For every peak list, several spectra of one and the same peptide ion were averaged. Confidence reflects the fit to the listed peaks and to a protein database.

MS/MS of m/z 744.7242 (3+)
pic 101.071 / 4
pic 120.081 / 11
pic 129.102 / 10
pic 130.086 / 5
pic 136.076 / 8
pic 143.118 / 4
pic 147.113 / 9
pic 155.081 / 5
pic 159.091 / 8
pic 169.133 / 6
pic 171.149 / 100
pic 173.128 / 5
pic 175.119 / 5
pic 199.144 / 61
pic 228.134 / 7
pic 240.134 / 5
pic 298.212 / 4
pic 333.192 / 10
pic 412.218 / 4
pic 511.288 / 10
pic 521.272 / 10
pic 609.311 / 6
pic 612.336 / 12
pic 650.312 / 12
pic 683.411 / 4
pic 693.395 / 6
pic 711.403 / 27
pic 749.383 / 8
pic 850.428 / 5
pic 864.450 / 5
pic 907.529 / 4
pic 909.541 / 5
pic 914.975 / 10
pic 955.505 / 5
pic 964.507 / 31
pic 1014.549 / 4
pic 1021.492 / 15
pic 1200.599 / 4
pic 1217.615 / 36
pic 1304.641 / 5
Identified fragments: y1-H2O = 129.102 | y1-NH3 = 130.086 | y1 = 147.113 | imm(W) = 159.091 | a2 = 171.149 | b2 = 199.144 | internal GLG = 228.134 | b3 = 298.212 | y2 = 333.192 | y4 = 521.272 | y11++ = 609.311 | y5 = 650.312 | y6 = 749.383 | y7 = 850.428 | y9 = 1021.492 | y11-NH3 = 1200.599 | y11 = 1217.615 | y12 = 1304.641
Candidates:
- VVVT(+42.01)GLGM(+15.99)LSPVGNTVESTWK | firm, 99%
Mods: acetylation on T4 and oxidation on M8 | Theoretical neutral mass: 2231.1508 Da

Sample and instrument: The sample under study is from Escherichia coli. Ions fragmented via HCD.